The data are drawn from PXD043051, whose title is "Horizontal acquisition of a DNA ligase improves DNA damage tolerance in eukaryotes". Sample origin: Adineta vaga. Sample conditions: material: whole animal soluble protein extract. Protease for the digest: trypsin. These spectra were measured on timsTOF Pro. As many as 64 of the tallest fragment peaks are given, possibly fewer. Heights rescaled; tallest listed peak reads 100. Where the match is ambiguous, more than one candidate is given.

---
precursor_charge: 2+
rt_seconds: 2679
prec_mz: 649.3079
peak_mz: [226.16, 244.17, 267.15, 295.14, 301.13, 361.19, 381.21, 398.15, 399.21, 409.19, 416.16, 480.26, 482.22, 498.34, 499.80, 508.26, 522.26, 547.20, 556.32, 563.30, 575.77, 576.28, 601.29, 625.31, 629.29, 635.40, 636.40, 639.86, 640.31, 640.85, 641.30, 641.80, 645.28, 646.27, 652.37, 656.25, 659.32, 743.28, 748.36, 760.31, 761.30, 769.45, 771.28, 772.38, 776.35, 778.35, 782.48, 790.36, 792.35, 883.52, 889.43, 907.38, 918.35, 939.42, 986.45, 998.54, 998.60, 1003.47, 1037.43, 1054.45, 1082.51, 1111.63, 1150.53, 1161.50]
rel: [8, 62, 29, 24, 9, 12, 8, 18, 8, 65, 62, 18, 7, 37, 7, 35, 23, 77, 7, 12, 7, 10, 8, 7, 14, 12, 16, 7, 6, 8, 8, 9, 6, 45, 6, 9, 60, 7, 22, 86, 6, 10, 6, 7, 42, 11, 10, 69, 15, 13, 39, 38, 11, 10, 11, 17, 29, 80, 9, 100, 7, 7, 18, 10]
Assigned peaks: 1054.45 is b8, 1003.47 is y8, 547.20 is int(MHYD), 790.36 is y6, 409.19 is b3, 244.17 is y2, 416.16 is int(HYD), 659.32 is y5, 776.35 is b6, 889.43 is y7, 508.26 is b4, 267.15 is a2, 295.14 is b2, 522.26 is y4, 748.36 is a6, 1150.53 is y9, 361.19 is int(FNV), 939.42 is b7, 1037.43 is b8-NH3, 301.13 is int(HY), 226.16 is y2-H2O, 641.30 is y5-H2O, 482.22 is int(NVMH), 575.77 is y9++, 640.31 is precursor-H2O++
Peptide candidates:
1) FFNVMHYDPK 0.99
Formula: C62H84N14O15S; Monoisotopic mass: 1296.5961 Da; Precursor error: +3.9 ppm; Share of listed intensity explained: 61%; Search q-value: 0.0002; Observed mass: 1296.601 Da; Termini: one end was not made by the enzyme; Residues the ladder does not order: P9-K10